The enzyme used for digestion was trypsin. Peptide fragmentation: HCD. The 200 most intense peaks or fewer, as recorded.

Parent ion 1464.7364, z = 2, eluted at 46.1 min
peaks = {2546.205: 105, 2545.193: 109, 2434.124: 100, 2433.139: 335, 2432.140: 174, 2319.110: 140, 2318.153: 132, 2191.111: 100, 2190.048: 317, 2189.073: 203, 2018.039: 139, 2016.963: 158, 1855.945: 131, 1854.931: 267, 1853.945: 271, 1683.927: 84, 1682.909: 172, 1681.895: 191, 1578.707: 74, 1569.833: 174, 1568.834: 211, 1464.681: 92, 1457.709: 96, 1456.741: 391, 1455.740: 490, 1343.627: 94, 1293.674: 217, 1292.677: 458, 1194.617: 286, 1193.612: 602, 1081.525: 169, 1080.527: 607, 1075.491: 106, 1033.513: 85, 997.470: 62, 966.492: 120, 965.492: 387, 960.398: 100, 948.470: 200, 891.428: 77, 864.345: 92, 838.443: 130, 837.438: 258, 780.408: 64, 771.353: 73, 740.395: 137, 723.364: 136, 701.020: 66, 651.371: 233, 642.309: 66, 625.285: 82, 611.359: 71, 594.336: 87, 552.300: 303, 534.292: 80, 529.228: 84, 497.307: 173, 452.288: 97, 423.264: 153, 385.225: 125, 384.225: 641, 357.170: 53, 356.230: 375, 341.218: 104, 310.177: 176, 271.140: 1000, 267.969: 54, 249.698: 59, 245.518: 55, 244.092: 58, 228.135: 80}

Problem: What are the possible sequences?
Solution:
* GVNIINEGDYGDLLYVIDQGEVEIYK (0.99)

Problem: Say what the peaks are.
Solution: b3 = 271.140, b4 = 384.225, y9 = 1080.527, y10 = 1193.612, y12 = 1455.740, y11 = 1292.677, y12 isotope = 1456.741, y8 = 965.492, a4 = 356.230, y21 isotope = 2433.139, y4 = 552.300, y10 isotope = 1194.617, y16 = 1853.945, y7 = 837.438, y5 = 651.371, y11 isotope = 1293.674, y13 = 1568.834, y19 = 2189.073, y8-NH3 = 948.470, y14 = 1681.895, y2 = 310.177, y21 = 2432.140, y13 isotope = 1569.833, b5 = 497.307, y14 isotope = 1682.909, y9 isotope = 1081.525, y3 = 423.264, b7 = 740.395, b7-NH3 = 723.364, y20 = 2318.153, y7 isotope = 838.443, b4 isotope = 385.225, y8 isotope = 966.492, y22 = 2545.193, b10 = 1075.491, y22 isotope = 2546.205, NII internal = 341.218, y21 2nd isotope = 2434.124, b13-NH3 = 1343.627, b6-NH3 = 594.336, y14 2nd isotope = 1683.927, y4-H2O = 534.292, NI internal = 228.135, b6 = 611.359, y6 = 780.408, NE internal = 244.092

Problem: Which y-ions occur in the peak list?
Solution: y2, y3, y4, y5, y6, y7, y8, y9, y10, y11, y12, y13, y14, y16, y19, y20, y21 and y22.

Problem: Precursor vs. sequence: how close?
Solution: That is an error of +4.9 ppm, since the calculated m/z is 1464.7293.

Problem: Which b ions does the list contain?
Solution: b3, b4, b5, b6, b7 and b10.

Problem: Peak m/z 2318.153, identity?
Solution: m/z: 2318.153 | Ion: y20 | Description: the last 20 residues (EGDYGDLLYVIDQGEVEIYK), charge 1+